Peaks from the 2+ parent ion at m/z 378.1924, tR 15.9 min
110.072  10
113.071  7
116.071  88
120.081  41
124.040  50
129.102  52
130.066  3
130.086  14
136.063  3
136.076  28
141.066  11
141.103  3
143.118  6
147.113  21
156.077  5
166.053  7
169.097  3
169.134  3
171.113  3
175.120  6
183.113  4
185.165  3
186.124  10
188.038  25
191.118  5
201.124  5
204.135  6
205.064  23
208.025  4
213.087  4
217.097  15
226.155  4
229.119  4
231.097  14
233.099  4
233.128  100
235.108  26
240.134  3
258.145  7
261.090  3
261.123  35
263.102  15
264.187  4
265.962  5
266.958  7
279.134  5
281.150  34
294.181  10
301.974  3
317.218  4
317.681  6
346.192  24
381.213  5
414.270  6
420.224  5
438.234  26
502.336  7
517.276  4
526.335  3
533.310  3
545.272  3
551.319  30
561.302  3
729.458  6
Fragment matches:
- y(1) +K, 147.113
- y(2) +F, 294.181
- y(3) +S, 381.213
- y(4) +G, 438.234
- y(5) +I, 551.319
- b(2) +GM[+15.9949], 205.064
- y(1)-H2O, 129.102
- y(1)-NH3, 130.086
- y(4)-H2O, 420.224
- y(5)-H2O, 533.310
- b(2)-CH4SO, 141.066
- b(6)-CH4SO, 545.272
- precursor-CH4SO^2, 346.192
- internal-IGS-H2O, 240.134
- internal-IGS, 258.145
- F immonium, 120.081
Leading candidate: GM[+15.9949]IGSFK (prob. 99%)
PTMs: oxidation on M2 | Calculated monoisotopic mass: 754.3684 Da | Precursor error: +2.5 ppm | Bonds covered: 5 of 6 | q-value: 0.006 | Precursor neutral mass: 754.370 Da | Stretches of unproven order: G1-M2

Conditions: For digestion, trypsin was used. Instrument = Q Exactive; fragmentation = HCD.